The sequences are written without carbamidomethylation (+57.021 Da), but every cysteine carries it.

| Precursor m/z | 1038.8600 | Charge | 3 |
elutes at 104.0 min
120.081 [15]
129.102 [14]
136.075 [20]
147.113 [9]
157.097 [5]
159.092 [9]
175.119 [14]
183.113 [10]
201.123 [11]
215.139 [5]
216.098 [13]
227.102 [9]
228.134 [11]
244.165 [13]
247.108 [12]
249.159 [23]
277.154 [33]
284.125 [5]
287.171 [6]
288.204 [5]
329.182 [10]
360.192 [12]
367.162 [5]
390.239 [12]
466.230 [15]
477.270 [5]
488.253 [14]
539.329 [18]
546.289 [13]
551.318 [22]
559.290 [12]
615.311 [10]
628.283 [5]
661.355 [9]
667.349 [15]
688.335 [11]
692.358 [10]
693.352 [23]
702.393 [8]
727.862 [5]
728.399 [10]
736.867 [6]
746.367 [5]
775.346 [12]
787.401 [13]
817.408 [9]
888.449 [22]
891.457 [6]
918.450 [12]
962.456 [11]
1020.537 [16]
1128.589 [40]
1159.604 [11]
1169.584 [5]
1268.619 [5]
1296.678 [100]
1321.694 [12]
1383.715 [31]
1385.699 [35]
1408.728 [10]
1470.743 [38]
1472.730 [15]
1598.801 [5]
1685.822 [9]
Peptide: YTLPPGVDPTQVSSSLSPEGTLTVEAPM[Oxidation]PK
Estimated probability: 0.30
Also possible: YTLPPGVDPTQVSSSLSPEGTLTVEAP[Oxidation]MPK (confidence 0.05)
These differ only in where the modification sits.
Observed mass: 3113.558 Da
Annotation, taking the likeliest candidate:
1385.70,y13
693.35,y13(2+)
888.45,y8
136.08,Imm-Y
1472.73,y14
466.23,PPGVD internal
129.10,y1-H2O
488.25,y4
244.17,y2
787.40,y7
559.29,y5
360.19,b3-H2O
247.11,b2-H2O
1321.69,y13-CH4SO
688.34,y6
1159.60,y11
1408.73,y14-CH4SO
728.40,b7
329.18,TQV internal
147.11,y1
661.36,y13-CH4SO(2+)
736.87,y14(2+)
284.13,PEG internal
727.86,y14-H2O(2+)
1169.58,b11

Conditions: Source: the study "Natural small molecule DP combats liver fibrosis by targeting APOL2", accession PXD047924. Sample origin: Homo sapiens. Experimental condition: strain: LX-2; material: hepatic stellate cells (live-cell labeling); comparison: 10 µM DP-PT probe versus no-probe control. The protein sample was treated with trypsin for digestion. For these measurements the instrument was Q Exactive and fragmentation was done by HCD.